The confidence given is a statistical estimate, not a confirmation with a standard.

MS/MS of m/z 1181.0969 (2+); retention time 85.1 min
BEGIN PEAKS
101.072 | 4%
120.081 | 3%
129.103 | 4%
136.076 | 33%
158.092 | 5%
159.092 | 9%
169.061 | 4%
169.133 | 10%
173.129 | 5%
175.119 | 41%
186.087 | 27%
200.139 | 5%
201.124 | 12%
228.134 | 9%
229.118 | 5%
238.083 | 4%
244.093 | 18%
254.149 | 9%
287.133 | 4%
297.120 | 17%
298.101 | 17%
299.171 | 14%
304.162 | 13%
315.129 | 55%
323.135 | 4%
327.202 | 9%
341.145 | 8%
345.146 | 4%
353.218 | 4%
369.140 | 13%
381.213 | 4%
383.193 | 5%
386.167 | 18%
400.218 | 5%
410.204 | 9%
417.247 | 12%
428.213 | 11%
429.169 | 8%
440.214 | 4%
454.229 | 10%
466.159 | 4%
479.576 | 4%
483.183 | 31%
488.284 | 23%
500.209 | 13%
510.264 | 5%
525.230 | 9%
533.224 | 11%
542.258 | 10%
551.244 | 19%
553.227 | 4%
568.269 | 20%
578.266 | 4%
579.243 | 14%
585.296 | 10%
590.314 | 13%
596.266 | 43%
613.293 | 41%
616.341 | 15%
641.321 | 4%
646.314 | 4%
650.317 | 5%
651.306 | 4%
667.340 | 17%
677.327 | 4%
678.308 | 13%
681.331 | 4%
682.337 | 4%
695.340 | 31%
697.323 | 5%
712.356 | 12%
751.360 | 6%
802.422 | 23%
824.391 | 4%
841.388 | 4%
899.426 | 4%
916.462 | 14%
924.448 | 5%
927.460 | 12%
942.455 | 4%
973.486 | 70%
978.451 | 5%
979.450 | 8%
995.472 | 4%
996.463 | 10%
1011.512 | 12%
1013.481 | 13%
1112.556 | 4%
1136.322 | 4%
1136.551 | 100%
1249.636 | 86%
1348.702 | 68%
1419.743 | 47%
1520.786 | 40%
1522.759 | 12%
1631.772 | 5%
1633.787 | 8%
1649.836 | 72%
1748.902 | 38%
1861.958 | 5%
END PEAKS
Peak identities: 175.119 -> y(1); 304.162 -> y(2); 417.247 -> y(3); 488.284 -> y(4); 616.341 -> y(5); 802.422 -> y(6); 916.462 -> y(7); 973.486 -> y(8); 1136.551 -> y(9); 1249.636 -> y(10); 1348.702 -> y(11); 1419.743 -> y(12); 1520.786 -> y(13); 1649.836 -> y(14); 1748.902 -> y(15); 1861.958 -> y(16); 186.087 -> b(2); 315.129 -> b(3); 386.167 -> b(4); 500.209 -> b(5); 613.293 -> b(6); 712.356 -> b(7); 942.455 -> b(9); 1013.481 -> b(10); 1112.556 -> b(11); 400.218 -> y(3)-NH3; 899.426 -> y(7)-NH3; 169.061 -> b(2)-NH3; 297.120 -> b(3)-H2O; 298.101 -> b(3)-NH3; 369.140 -> b(4)-NH3; 483.183 -> b(5)-NH3; 596.266 -> b(6)-NH3; 695.340 -> b(7)-NH3; 824.391 -> b(8)-NH3; 924.448 -> b(9)-H2O; 995.472 -> b(10)-H2O; 996.463 -> b(10)-NH3; 158.092 -> a(2); 287.133 -> a(3); 585.296 -> a(6); 200.139 -> int(NL-CO); 201.124 -> int(VE-CO); 228.134 -> int(NL); 229.118 -> int(VE); 244.093 -> int(NE); 299.171 -> int(ANL); 327.202 -> int(NLV); 428.213 -> int(EANL); 101.072 -> imm. Q; 136.076 -> imm. Y; 159.092 -> imm. W
Suggested sequence: ANEANLVETAVIYGNWQALER
Match confidence: 0.99
Other contenders: nothing close
Formula: C104H161N29O34 | Theoretical neutral mass: 2360.1761 Da | Error: +1.3 ppm | Matched intensity: 77% | Backbone bonds with an ion: 19 of 20 | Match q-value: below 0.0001 | Source protein: Transient receptor potential cation channel protein painless (pain, Q9W0Y6) | Position in protein: 294-314 | Organism: Drosophila melanogaster

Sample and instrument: Material from Drosophila melanogaster was analysed. Proteolysis was carried out with trypsin. Spectra were recorded on Q Exactive using HCD fragmentation.